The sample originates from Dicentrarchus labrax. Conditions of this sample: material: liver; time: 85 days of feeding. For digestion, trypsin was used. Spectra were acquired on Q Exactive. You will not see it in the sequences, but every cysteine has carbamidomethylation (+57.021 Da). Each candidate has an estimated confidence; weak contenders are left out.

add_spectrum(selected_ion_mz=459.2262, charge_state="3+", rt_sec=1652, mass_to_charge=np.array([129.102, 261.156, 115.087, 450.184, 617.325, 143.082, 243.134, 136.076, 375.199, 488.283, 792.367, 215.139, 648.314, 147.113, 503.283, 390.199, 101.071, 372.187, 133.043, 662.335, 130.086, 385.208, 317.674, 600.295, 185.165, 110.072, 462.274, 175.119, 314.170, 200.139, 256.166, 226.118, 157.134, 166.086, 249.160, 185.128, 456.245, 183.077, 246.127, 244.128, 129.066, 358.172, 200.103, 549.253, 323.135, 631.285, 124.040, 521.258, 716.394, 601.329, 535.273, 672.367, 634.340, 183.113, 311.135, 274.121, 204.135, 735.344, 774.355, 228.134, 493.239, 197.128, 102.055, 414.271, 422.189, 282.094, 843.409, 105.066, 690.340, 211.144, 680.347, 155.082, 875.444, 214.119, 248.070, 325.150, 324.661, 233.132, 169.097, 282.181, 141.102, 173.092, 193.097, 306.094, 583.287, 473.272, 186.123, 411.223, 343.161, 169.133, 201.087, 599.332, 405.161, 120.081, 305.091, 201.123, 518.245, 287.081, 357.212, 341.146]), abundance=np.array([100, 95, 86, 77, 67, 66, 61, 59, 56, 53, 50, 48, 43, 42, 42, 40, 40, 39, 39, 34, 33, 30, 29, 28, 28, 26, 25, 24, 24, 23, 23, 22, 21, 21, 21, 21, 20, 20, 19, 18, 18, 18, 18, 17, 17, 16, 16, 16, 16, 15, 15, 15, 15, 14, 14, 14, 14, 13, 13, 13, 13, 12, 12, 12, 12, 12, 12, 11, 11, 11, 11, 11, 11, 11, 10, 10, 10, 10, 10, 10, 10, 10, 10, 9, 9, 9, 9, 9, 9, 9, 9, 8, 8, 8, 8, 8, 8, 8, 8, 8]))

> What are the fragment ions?
imm. Q 101.071; imm. E 102.055; a2 115.087; y1-18 129.102; y1-17 130.086; imm. C(cam) 133.043; b2 143.082; y1 147.113; y2-17 244.128; b3 256.166; y2 261.156; GSC-18 internal 287.081; GSC internal 305.091; ALE internal 314.170; y5(2+) 324.661; a4 357.212; y3-17 358.172; y3 375.199; b4 385.208; b5 456.245; y4 488.283; y5-17 631.285; y5 648.314; y6 735.344; y7-18 774.355; y7 792.367

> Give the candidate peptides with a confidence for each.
{"AALEAQGSCLNNK": 0.99}